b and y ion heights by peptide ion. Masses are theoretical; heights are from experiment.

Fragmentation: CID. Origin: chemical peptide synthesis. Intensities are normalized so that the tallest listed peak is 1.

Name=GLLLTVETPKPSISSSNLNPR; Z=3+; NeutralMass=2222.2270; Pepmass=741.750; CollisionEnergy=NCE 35
mass/charge | abundance | Annotation
272.1717 | 0.15 | y2
284.1969 | 0.09 | b3
350.6905 | 0.02 | y6^2+
386.2146 | 0.19 | y3
394.2065 | 0.04 | y7^2+
397.2809 | 0.09 | b4
437.7225 | 0.06 | y8^2+
494.2645 | 0.04 | y9^2+
498.3286 | 0.13 | b5
499.2987 | 0.14 | y4
586.3069 | 0.12 | y11^2+
597.3970 | 0.22 | b6
613.3416 | 0.17 | y5
618.8635 | 0.02 | b12^2+
650.3544 | 0.10 | y12^2+
675.4056 | 0.09 | b13^2+
698.8808 | 0.61 | y13^2+
700.3737 | 0.24 | y6
718.9216 | 0.24 | b14^2+
726.4396 | 0.16 | b7
749.4046 | 0.11 | y14^2+
762.4376 | 0.04 | b15^2+
787.4057 | 0.35 | y7
805.9536 | 0.15 | b16^2+
813.9259 | 1.00 | y15^2+
827.4873 | 0.15 | b8
863.4601 | 0.54 | y16^2+
874.4377 | 0.17 | y8
913.9839 | 0.68 | y17^2+
919.5171 | 0.54 | b18^2+
970.5260 | 0.26 | y18^2+
976.5386 | 0.41 | b19^2+
987.5218 | 0.02 | y9
1025.0649 | 0.01 | b20^2+
1027.0680 | 0.09 | y19^2+
1052.6350 | 0.09 | b10
1171.6066 | 0.05 | y11
1236.7198 | 0.03 | b12
1349.8038 | 0.07 | b13
1436.8359 | 0.02 | b14

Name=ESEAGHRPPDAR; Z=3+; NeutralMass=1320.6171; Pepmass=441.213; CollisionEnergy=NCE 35
mass/charge | abundance | Annotation
246.1561 | 1.00 | y2
278.1479 | 0.11 | y5^2+
346.1245 | 0.11 | b3
356.1985 | 0.11 | y6^2+
424.7279 | 0.33 | y7^2+
432.7016 | 0.22 | b8^2+
453.2386 | 0.22 | y8^2+
488.7572 | 0.22 | y9^2+
538.7414 | 0.67 | b10^2+
553.2785 | 0.22 | y10^2+

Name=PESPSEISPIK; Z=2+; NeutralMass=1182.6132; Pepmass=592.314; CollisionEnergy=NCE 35
mass/charge | abundance | Annotation
227.1026 | 0.25 | b2
314.1347 | 0.24 | b3
357.2496 | 0.07 | y3
435.7502 | 0.04 | y8^2+
444.2816 | 0.15 | y4
479.2662 | 0.12 | y9^2+
498.2195 | 0.08 | b5
543.7875 | 0.02 | y10^2+
557.3657 | 0.09 | y5
627.2620 | 0.04 | b6
686.4083 | 0.03 | y6
740.3461 | 0.06 | b7
773.4404 | 0.06 | y7
827.3781 | 0.04 | b8
870.4931 | 0.59 | y8
924.4309 | 0.03 | b9
957.5251 | 1.00 | y9
1037.5150 | 0.05 | b10
1086.5677 | 0.10 | y10

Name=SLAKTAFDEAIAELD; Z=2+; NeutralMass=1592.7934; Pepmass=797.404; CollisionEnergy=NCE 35
mass/charge | abundance | Annotation
247.1288 | 0.07 | y2
272.1605 | 0.01 | b3
376.1714 | 0.05 | y3
400.2554 | 0.03 | b4
447.2086 | 0.16 | y4
482.2427 | 0.03 | b9^2+
501.3031 | 0.05 | b5
517.7613 | 0.01 | b10^2+
560.2926 | 0.14 | y5
572.3402 | 0.11 | b6
574.3033 | 0.17 | b11^2+
609.8219 | 0.17 | b12^2+
631.3297 | 0.21 | y6
674.3432 | 1.00 | b13^2+
697.3459 | 0.06 | y13^2+
719.4086 | 0.24 | b7
730.8852 | 0.69 | b14^2+
753.8879 | 0.14 | y14^2+
760.3723 | 0.14 | y7
834.4356 | 0.13 | b8
875.3993 | 0.11 | y8
963.4782 | 0.15 | b9
1022.4677 | 0.09 | y9
1034.5153 | 0.24 | b10
1093.5048 | 0.03 | y10
1147.5994 | 0.73 | b11
1194.5525 | 0.03 | y11
1218.6365 | 0.29 | b12
1322.6475 | 0.01 | y12
1347.6791 | 0.33 | b13
1393.6846 | 0.02 | y13

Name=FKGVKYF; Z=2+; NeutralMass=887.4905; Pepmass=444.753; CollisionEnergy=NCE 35
mass/charge | abundance | Annotation
166.0863 | 0.09 | y1
276.1707 | 0.33 | b2
278.6601 | 0.01 | y4^2+
329.1496 | 0.12 | y2
362.2130 | 0.13 | b6^2+
371.2183 | 0.19 | y6^2+
432.2605 | 0.05 | b4
457.2445 | 0.06 | y3
556.3130 | 0.03 | y4
560.3555 | 0.10 | b5
613.3344 | 1.00 | y5
723.4188 | 0.09 | b6
741.4294 | 0.05 | y6